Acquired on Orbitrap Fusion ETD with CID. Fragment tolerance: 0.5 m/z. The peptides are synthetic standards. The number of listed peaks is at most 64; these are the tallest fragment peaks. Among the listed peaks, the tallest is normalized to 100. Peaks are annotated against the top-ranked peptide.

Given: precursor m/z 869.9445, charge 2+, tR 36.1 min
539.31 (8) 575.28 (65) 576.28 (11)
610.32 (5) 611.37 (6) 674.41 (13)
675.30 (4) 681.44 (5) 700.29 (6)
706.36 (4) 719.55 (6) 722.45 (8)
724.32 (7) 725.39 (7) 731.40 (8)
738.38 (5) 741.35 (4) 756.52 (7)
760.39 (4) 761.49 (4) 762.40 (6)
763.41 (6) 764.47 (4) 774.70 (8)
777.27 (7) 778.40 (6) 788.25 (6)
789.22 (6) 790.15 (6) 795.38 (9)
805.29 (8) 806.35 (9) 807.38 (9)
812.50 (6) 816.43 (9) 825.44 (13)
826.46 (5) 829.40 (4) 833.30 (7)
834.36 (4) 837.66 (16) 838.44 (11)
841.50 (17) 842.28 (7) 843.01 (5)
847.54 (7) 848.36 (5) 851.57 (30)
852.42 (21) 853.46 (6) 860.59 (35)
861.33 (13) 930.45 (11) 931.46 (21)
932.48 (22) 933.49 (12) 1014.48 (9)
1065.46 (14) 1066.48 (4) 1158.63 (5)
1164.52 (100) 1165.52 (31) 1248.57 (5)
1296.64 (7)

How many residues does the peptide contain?
Residue count: 17.

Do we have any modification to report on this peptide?
Yes. The peptide carries the following: carbamidomethylation on C6.

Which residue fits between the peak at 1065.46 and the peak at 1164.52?
Delta = 99.06; match: valine (V) (residue mass 99.07).

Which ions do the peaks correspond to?
575.28 y6 | 674.41 y7 +V | 1014.48 y11 | 1065.46 b10 | 1164.52 b11 +V | 825.44 b16++ | 795.38 b7-NH3 | 860.59 prec-H2O++ | 576.28 y6 iso1 | 675.30 y7 iso1 | 1066.48 b10 iso1 | 1165.52 b11 iso1

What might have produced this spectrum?
1. SVHQIC(cam)SGPVVPSLSTA (prob. 99%)